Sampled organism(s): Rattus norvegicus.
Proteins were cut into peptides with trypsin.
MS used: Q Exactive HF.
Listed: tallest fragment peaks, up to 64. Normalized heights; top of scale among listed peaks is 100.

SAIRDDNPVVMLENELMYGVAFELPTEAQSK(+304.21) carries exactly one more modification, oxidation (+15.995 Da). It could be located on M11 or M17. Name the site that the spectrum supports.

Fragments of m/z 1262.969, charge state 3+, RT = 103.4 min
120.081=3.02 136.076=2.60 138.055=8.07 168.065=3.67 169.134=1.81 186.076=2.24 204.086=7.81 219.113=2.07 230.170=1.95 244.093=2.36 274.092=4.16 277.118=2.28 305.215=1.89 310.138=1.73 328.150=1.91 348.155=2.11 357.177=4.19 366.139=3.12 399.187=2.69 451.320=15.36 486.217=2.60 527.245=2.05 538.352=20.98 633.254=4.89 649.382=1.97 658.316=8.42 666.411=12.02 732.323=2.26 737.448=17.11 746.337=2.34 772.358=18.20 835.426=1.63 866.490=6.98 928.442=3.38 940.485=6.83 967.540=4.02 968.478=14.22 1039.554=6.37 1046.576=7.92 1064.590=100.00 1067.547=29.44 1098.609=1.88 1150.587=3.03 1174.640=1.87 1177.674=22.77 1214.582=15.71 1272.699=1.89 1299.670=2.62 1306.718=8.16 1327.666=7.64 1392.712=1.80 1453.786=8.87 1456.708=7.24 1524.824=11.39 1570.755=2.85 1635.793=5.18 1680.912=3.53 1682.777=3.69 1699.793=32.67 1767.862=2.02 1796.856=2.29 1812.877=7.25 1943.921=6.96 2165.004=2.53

M11 carries the modification: SAIRDDNPVVM(+15.99)LENELMYGVAFELPTEAQSK(+304.21). Placement on M11 fits b11 at 1214.582, b12 at 1327.666 and b15 at 1699.793; placement on M17 does not.

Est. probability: 99%
Assigned peaks:
- y7, 1064.590
- b15, 1699.793
- b10, 1067.547
- y8, 1177.674
- y2, 538.352
- b7, 772.358
- y4, 737.448
- b11, 1214.582
- y1, 451.320
- b9, 968.478
- y3, 666.411
- y11, 1524.824
- y10, 1453.786
- b6, 658.316
- y9, 1306.718
- y7-H2O, 1046.576
- b12, 1327.666
- b16, 1812.877
- b13, 1456.708
- y5, 866.490
- b17, 1943.921
- a9, 940.485
- a10, 1039.554
- b15-CH4SO, 1635.793
- internal LEN, 357.177
- y6, 967.540
- b15-NH3, 1682.777
- y13, 1680.912
- b11-CH4SO, 1150.587
- immonium F, 120.081
- b14, 1570.755
- internal PTEA, 399.187
- a12, 1299.670
- internal LENE, 486.217
- immonium Y, 136.076
- internal EN, 244.093
- internal FE, 277.118
- internal AFE, 348.155
- internal AF, 219.113
- internal PTEAQ, 527.245
- y3-NH3, 649.382
- internal PTE, 328.150
- tag ion, 305.215
- b13-CH4SO, 1392.712
- internal PTE-H2O, 310.138